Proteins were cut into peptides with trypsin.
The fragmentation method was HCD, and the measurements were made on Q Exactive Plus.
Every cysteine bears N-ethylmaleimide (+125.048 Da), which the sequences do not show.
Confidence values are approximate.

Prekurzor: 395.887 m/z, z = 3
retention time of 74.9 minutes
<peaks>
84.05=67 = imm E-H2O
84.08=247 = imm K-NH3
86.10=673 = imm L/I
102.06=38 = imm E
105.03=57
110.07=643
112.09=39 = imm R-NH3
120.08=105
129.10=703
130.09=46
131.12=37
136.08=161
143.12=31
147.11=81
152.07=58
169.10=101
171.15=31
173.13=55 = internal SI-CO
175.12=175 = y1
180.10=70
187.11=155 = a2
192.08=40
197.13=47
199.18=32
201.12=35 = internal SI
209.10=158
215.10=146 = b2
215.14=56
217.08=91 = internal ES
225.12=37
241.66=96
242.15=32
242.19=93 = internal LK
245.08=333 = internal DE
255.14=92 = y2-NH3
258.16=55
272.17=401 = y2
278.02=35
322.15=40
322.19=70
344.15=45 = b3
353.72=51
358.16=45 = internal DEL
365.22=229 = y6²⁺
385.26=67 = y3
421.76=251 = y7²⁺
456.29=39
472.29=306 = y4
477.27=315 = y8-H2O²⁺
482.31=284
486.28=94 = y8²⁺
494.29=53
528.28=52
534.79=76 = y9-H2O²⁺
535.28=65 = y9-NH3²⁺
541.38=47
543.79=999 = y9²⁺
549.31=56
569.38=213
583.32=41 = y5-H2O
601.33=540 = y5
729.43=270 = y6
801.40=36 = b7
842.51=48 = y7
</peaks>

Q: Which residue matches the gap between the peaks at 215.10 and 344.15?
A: For a gap of 129.05, the match is glutamate (E), with residue mass 129.04.

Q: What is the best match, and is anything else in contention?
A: VDELKESIPR
Confidence in the match: near certain, 99%

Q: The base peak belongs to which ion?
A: What appears at m/z 543.79 is y9²⁺, namely the last 9 residues (DELKESIPR), charge 2+.

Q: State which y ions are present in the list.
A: y1, y2, y3, y4, y5, y6, y7, y8 and y9.

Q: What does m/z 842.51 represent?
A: The ion at m/z 842.51 is y7, corresponding to the last 7 residues (LKESIPR), charge 1+.

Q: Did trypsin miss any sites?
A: The number of missed sites is 1: after K5.